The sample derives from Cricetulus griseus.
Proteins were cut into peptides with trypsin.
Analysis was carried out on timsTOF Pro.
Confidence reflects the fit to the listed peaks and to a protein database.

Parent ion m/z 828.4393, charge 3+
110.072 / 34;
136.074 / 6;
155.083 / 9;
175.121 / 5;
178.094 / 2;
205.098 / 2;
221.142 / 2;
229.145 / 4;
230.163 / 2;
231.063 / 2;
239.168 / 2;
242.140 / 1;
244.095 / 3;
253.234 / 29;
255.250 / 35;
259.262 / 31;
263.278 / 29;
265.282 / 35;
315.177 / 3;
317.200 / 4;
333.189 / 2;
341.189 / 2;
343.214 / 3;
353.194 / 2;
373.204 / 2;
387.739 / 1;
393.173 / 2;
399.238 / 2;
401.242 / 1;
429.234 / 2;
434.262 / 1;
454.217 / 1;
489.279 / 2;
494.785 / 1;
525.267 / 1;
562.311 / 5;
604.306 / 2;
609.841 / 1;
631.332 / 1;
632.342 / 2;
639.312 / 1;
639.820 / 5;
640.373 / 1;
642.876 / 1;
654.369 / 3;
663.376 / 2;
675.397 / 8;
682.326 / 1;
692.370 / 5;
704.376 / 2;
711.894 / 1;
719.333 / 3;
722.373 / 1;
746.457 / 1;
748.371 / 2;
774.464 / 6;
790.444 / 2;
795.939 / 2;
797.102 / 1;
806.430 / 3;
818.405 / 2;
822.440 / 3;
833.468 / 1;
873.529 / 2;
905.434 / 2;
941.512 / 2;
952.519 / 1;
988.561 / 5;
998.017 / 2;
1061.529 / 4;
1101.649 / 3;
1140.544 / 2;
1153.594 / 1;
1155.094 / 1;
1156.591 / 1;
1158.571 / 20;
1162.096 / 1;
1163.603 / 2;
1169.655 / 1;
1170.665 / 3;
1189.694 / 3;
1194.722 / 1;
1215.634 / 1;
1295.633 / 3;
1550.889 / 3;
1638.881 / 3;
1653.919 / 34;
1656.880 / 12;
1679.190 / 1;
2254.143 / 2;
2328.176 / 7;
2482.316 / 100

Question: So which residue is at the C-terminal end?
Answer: R = arginine.

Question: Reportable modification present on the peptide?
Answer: Yes, the peptide is modified: a TMTpro tag on the N-terminus.

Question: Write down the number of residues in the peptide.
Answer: The peptide is 20 residues long.

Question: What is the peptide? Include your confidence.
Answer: (+304.21)-EQIVVDLSHPGVSVDDQVSR
Reliability: almost certain, 99%

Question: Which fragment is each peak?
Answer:
110.072  Imm-H
175.121  y1
343.214  y3-H2O
434.262  b1
489.279  y4
562.311  b2
604.306  y5
639.312  y12-H2O²⁺
639.820  y12-NH3²⁺
654.369  b9-H2O²⁺
663.376  b9²⁺
675.397  b3
711.894  b10²⁺
719.333  y6
748.371  y14²⁺
774.464  b4
818.405  y7
822.440  precursor-H2O³⁺
833.468  b13²⁺
873.529  b5
905.434  y8
988.561  b6
998.017  b16²⁺
1061.529  y10
1101.649  b7
1140.544  y11-H2O
1155.094  b19²⁺
1158.571  y11
1170.665  b8-H2O
1295.633  y12

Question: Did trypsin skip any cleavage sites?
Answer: There are none.